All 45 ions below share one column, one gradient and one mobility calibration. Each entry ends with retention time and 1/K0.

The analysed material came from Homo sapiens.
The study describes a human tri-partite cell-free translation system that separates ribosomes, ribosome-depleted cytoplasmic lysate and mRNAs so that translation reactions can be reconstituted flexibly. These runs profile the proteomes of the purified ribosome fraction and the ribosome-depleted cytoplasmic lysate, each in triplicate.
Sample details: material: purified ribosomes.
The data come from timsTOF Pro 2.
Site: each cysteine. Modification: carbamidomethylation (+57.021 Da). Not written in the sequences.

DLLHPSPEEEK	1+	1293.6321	37.2	1.544
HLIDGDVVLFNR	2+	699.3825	72.1	0.988
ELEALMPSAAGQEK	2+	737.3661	59.6	1.017
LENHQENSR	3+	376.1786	4.9	0.712
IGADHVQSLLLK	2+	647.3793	58.4	0.959
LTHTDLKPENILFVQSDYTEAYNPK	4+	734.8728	77.9	0.892
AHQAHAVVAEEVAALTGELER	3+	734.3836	78.7	1.015
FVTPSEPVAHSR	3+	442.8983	32.4	0.780
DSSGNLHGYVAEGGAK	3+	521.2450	27.1	0.788
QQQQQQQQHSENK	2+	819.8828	1.2	0.985
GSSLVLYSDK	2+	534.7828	44.9	0.869
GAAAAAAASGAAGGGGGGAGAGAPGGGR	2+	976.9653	22.6	1.107
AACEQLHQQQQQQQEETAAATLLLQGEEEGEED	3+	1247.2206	79.6	1.164
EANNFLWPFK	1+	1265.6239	94.9	1.543
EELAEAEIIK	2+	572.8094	55.5	0.910
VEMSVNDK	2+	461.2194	19.9	0.774
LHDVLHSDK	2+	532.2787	13.2	0.865
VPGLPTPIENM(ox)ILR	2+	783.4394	87.5	1.035
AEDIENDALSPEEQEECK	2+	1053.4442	45.4	1.146
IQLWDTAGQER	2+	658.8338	60.3	0.951
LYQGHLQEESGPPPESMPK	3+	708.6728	43.6	0.869
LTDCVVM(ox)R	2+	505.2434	25.8	0.844
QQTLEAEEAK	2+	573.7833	17.2	0.890
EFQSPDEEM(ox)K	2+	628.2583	20.4	0.875
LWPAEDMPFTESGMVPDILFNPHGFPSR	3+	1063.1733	104.6	1.162
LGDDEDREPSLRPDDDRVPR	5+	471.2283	36.0	0.804
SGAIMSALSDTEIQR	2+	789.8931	68.4	1.029
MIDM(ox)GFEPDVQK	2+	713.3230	53.2	0.981
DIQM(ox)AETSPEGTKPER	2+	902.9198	21.0	1.078
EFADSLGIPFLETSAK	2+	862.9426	104.2	1.096
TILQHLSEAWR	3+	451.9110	67.5	0.763
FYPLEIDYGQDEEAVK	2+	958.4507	82.6	1.124
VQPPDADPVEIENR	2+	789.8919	52.3	1.017
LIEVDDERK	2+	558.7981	22.3	0.898
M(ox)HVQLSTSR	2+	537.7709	13.8	0.858
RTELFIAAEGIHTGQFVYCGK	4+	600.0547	73.9	0.882
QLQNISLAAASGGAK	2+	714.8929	52.0	0.980
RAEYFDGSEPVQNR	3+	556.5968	31.6	0.856
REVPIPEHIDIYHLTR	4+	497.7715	66.5	0.796
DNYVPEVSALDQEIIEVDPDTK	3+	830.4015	103.2	0.988
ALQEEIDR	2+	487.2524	26.6	0.816
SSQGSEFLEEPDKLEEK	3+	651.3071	52.7	0.901
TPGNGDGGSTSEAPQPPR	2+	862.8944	23.3	1.016
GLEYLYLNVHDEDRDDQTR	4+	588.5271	62.9	0.830
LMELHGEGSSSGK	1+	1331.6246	20.8	1.550